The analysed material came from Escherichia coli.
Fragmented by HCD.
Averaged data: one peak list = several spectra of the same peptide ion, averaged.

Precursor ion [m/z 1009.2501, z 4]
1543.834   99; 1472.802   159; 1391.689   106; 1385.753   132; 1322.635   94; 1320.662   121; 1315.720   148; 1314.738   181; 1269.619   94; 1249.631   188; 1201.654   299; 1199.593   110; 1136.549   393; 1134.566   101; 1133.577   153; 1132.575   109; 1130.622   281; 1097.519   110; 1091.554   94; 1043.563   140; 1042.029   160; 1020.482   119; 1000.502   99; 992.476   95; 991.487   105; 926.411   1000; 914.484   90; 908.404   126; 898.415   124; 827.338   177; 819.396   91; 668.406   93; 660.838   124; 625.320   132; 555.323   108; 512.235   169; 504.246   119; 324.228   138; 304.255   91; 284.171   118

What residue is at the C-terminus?
Lysine [K].

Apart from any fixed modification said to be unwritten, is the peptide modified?
Yes: oxidation on M24.

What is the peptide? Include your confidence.
HSGQSWSGVPIIAANMDTVGTFSM[Oxidation]ASALASFDILTAVHK, probability 98%

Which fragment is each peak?
y2 284.171 | internal PII 324.228 | b10^2+ 512.235 | y5 555.323 | b12^2+ 625.320 | b13^2+ 660.838 | y6 668.406 | b8 827.338 | a9 898.415 | b9-18 908.404 | b9 926.411 | y20^2+ 1042.029 | y9 1043.563 | y21^2+ 1091.554 | y10 1130.622 | y22-17^2+ 1133.577 | b11 1136.549 | y23^2+ 1199.593 | y11 1201.654 | b12 1249.631 | y12 1314.738 | y12 iso1 1315.720 | b13 1320.662 | y13 1385.753 | b14 1391.689 | y14 1472.802 | y15 1543.834

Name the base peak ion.
The peak at m/z 926.411 is assigned to b9, which represents the first 9 residues (HSGQSWSGV), charge 1+.

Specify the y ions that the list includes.
y2, y5, y6, y9, y10, y11, y12, y13, y14, y15, y20, y21 and y23.

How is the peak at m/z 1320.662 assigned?
mz=1320.662; ion=b13; description=the first 13 residues (HSGQSWSGVPIIA), charge 1+

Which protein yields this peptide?
GMP reductase (guaC, P60560), residues 39 to 77.